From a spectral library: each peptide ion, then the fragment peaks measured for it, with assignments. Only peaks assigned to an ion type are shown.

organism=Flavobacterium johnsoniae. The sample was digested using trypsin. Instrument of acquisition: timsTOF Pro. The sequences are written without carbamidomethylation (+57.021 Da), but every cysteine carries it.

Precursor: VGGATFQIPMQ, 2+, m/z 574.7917
276.134	9 [int(FQ)]
278.113	5 [y2]
359.169	5 [int(TFQ-H2O)]
375.168	100 [y3]
377.183	14 [int(TFQ)]
386.197	5 [b5]
488.250	7 [y4]
515.257	3 [b6-H2O]
533.272	4 [b6]
643.320	3 [b7-H2O]
661.328	15 [b7]
756.402	6 [b8-H2O]
763.366	7 [y6]
774.413	21 [b8]
1002.512	4 [b10]
Certainty: 0.99

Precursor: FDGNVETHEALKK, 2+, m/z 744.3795
263.103	1 [b2]
275.208	2 [y2]
320.124	1 [b3]
388.288	1 [y3]
441.321	2 [y4-H2O]
459.328	2 [y4]
478.262	1 [y8^2]
533.239	7 [b5]
584.822	1 [y10^2]
588.364	2 [y5]
604.816	3 [y11-NH3^2]
613.337	8 [y11^2]
725.421	7 [y6]
735.369	4 [precursor-H2O^2]
808.479	1 [y7-H2O]
826.481	2 [y7]
882.375	1 [b8-H2O]
955.526	5 [y8]
1029.429	1 [b9]
1030.437	2 [b9 13C]
1213.549	4 [b11]
1324.630	1 [b12-NH3]
1340.673	9 [y12]
1487.748	100 [precursor]
Certainty: 0.99

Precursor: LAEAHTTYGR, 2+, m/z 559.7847
272.122	5 [int(AEA)]
314.167	4 [b3]
367.681	21 [y6^2]
385.211	3 [b4]
395.206	5 [y3]
403.203	3 [y7^2]
494.271	8 [a5]
496.248	16 [y4]
503.246	9 [y9^2]
522.264	18 [b5]
550.783	7 [precursor-H2O^2]
579.283	5 [y5-H2O]
597.302	51 [y5]
623.316	2 [b6]
706.338	2 [b7-H2O]
734.359	36 [y6]
805.392	5 [y7]
934.429	29 [y8]
987.471	2 [y9-H2O]
1118.558	100 [precursor]
Certainty: 0.99

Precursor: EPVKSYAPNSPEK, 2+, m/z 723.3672
199.109	20 [a2]
373.210	24 [y3]
454.267	34 [b4]
523.285	17 [b5-H2O]
528.260	27 [b10-H2O^2]
658.847	42 [y12^2]
671.335	70 [y6]
686.345	23 [b6-H2O]
725.348	14 [y7-NH3]
742.369	100 [y7]
757.387	78 [b7-H2O]
775.405	64 [b7]
905.442	62 [y8]
974.462	18 [y9-H2O]
992.456	92 [y9]
Certainty: 0.99